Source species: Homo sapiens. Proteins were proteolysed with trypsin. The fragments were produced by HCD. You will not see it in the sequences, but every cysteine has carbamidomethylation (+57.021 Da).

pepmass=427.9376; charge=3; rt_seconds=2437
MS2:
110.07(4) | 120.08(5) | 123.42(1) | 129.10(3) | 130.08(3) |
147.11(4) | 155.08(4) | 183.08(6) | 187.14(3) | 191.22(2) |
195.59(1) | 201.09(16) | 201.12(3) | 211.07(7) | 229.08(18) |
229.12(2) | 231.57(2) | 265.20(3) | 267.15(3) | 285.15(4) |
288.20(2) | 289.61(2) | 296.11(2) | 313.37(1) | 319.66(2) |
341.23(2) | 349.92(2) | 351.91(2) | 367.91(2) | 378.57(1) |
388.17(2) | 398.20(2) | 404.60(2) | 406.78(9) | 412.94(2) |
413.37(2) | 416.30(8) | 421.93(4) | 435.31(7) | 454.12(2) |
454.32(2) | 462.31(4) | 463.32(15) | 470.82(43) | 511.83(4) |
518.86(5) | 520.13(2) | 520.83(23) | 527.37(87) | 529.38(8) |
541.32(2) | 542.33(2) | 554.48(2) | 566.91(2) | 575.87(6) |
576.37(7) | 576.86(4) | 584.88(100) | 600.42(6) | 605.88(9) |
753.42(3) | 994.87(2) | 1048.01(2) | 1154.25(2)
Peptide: [Acetyl]-ADLARLAIIRK (99%)
Elemental formula: C57H104N18O15
Theoretical neutral mass: 1280.7929 Da
Cleavages seen: 9 of 10
Species: Homo sapiens
Stretches of unproven order: I9-R10
Annotation: 129.10 is y1-H2O, 130.08 is y1-NH3, 147.11 is y1, 201.09 is a2, 201.12 is int DL-CO, 211.07 is b2-H2O, 229.08 is b2, 229.12 is int DL, 265.20 is y4^2, 285.15 is b5^2, 341.23 is int LAR, 351.91 is y9^3, 416.30 is y3, 421.93 is prec-H2O^3, 435.31 is y7^2, 462.31 is y8-NH3^2, 470.82 is y8^2, 518.86 is y9-NH3^2, 527.37 is y9^2, 529.38 is y4, 575.87 is y10-H2O^2, 576.37 is y10-NH3^2, 584.88 is y10^2, 600.42 is y5, 753.42 is b7